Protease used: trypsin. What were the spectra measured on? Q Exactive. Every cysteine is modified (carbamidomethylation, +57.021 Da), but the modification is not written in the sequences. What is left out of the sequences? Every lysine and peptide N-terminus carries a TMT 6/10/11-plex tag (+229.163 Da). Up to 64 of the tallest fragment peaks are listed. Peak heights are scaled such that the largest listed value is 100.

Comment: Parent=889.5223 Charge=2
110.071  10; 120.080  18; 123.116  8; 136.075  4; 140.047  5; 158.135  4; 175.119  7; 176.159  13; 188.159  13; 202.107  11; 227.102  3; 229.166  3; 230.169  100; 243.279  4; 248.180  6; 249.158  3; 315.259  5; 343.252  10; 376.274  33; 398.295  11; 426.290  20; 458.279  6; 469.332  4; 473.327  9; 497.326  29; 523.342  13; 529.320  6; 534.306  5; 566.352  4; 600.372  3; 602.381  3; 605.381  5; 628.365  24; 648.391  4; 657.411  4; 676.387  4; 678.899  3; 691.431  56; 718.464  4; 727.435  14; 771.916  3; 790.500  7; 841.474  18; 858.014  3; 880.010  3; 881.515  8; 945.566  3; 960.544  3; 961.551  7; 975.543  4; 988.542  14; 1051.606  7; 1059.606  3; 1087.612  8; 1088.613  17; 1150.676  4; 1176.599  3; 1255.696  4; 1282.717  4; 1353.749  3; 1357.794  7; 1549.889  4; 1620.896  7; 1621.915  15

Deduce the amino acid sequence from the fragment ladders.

The precursor's neutral mass is 1777.030 Da, given m/z 889.5223 and charge 2+.

Beginning at water plus a proton (19.018), read the y ions from the C-terminus:
y1 376.274: +357.256 = K(+229.16)
y2 523.342: +147.068 = F
y4 691.431: +168.089 = a gap, perhaps A + P
y5 790.500: +99.069 = V
y7 1051.606: +261.106 = a gap, perhaps F + N
y8 1150.676: +99.070 = V
End of the y ladder to MH+: 627.36 = an unresolved gap

Beginning at a proton (1.007), read the b ions from the N-terminus:
b2 426.290: +425.283 = a gap, perhaps P + V, after taking off the terminal +229.16
b3 497.326: +71.036 = A
b4 628.365: +131.039 = M
b5 727.435: +99.070 = V
b6 841.474: +114.039 = N
b7 988.542: +147.068 = F
b8 1087.612: +99.070 = V
b10 1255.696: +168.084 = a gap, perhaps A + P
From the last b ion up to MH+ less water: 504.33 = a gap, perhaps F + K(+229.16)

Sequence with mass gaps: [425.283 Da]AMVNFV[168.084 Da]FK.

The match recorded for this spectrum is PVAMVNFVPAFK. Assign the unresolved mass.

425.283: (tmt)-PV, 425.284 by calculation
168.084: PA, 168.090 by calculation
Total: 1777.037 Da calculated, 1777.030 Da from the precursor.

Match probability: 0.99
Peak assignments:
376.274 → y1
523.342 → y2
691.431 → y4
790.500 → y5
1051.606 → y7
1150.676 → y8
426.290 → b2
497.326 → b3
628.365 → b4
727.435 → b5
841.474 → b6
988.542 → b7
1087.612 → b8
1255.696 → b10
398.295 → a2
469.332 → a3
600.372 → a4
960.544 → a7
120.080 → imm. F
230.169 → cleaved tag